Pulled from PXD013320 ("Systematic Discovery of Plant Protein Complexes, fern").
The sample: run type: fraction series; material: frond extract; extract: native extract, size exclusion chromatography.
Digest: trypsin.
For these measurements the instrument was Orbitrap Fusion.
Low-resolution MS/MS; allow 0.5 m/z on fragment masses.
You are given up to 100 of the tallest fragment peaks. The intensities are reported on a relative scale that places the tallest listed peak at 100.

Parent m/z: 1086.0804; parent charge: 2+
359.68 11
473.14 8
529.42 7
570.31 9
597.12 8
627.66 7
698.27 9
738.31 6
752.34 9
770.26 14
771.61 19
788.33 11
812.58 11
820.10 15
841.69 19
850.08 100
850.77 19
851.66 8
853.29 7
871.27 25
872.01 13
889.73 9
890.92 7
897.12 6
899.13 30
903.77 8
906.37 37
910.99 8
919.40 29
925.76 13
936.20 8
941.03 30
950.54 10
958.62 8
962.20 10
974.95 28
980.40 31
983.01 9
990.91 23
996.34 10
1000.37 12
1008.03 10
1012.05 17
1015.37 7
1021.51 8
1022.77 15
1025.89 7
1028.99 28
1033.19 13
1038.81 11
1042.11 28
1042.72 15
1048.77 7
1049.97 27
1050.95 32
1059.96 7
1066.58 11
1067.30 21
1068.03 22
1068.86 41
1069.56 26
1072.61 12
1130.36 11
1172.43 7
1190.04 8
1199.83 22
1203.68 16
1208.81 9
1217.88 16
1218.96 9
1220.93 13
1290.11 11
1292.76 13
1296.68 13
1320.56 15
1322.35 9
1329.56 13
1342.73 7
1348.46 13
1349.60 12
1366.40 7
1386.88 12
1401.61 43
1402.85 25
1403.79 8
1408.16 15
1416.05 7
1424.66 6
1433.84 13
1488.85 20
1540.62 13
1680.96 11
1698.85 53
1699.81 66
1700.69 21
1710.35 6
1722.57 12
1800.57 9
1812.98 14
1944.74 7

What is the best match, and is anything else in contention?
#1 DMIIPLSPSPAVVLQSQGYR (prob. 0.99)

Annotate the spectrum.
* 738.31 = y6
* 950.54 = y8
* 1217.88 = y11
* 1401.61 = y13
* 1488.85 = y14
* 1698.85 = y16
* 850.08 = y16²⁺
* 906.37 = y17²⁺
* 473.14 = b4
* 570.31 = b5
* 770.26 = b7
* 1320.56 = b13
* 1433.84 = b14
* 1680.96 = y16-H2O
* 752.34 = b7-H2O
* 1203.68 = b12-H2O
* 1416.05 = b14-H2O
* 1218.96 = y11 13C
* 1699.81 = y16 13C

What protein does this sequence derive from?
ATP-dependent Clp protease proteolytic subunit (KP509_39G020800, A0A8T2PZ93), residues 273 to 292.

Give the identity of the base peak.
It is y16²⁺ at m/z 850.08: the last 16 residues (PLSPSPAVVLQSQGYR), charge 2+.

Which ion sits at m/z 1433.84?
The ion observed at m/z 1433.84 is b14. It represents the first 14 residues (DMIIPLSPSPAVVL), charge 1+.

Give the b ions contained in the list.
b4, b5, b7, b13 and b14.